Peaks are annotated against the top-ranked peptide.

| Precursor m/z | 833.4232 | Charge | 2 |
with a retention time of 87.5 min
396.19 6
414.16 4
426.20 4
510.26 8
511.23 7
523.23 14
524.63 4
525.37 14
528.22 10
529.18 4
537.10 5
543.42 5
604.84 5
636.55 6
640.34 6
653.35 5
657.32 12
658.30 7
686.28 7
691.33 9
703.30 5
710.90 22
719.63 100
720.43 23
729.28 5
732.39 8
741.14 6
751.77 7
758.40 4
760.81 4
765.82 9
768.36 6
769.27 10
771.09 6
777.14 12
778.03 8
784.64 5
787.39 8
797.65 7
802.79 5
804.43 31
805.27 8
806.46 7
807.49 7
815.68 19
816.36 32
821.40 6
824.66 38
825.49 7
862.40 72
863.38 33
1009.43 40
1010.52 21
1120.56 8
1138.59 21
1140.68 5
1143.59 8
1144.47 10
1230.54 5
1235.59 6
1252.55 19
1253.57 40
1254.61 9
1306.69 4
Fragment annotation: 396.19 b4-H2O; 414.16 b4; 510.26 b5-H2O; 523.23 y5; 528.22 b5; 529.18 b5+i; 640.34 b6-NH3; 657.32 b6; 691.33 y12(2+); 719.63 y13(2+); 777.14 y14(2+); 787.39 b7-NH3; 804.43 b7; 805.27 b7+i; 824.66 prec-H2O(2+); 862.40 y8; 863.38 y8+i; 1009.43 y9; 1010.52 y9+i; 1120.56 y10-H2O; 1138.59 y10; 1143.59 b10; 1230.54 b11; 1235.59 y11-NH3; 1252.55 y11
Possible peptides:
1. LDGKNEFPEISTTSK 0.99
Modified residues: none | Calculated mass: 1664.8257 Da | Mass error: +3.7 ppm | Intensity explained: 59% | Backbone bonds with an ion: 9 of 14 | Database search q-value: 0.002 | Measured neutral mass: 1664.832 Da

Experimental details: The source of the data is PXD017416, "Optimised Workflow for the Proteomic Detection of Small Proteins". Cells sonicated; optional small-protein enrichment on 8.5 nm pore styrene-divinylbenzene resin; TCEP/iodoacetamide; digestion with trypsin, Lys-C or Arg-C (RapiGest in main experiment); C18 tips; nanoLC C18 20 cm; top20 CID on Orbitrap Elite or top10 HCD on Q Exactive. Conditions of this sample: organism: Bacillus subtilis; strain: 168 trp+; material: cells; extract: Arg-C digest; method: LTQ Orbitrap Elite, CID. Protein cleavage by trypsin. For these spectra the fragmentation method was CID. Expect fragment mass errors of up to 0.5 m/z.